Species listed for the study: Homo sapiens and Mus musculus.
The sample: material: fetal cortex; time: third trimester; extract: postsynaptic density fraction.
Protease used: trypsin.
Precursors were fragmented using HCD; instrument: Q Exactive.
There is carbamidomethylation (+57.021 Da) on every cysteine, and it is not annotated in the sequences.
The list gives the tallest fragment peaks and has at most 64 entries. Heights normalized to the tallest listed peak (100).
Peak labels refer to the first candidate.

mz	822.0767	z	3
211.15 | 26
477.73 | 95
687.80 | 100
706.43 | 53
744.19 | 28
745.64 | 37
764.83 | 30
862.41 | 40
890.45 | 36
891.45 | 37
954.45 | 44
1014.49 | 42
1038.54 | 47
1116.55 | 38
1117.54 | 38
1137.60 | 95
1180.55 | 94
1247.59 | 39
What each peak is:
y7: 954.45
y7++: 477.73
y9: 1180.55
b9: 1038.54
b10: 1137.60
y7-CH4SO: 890.45
y9-CH4SO: 1116.55
y7-CH4SO M+1: 891.45
y9-CH4SO M+1: 1117.54
Best candidate: ILVHGFQNEVFPEPM[Oxidation]FTWTR, probability 60%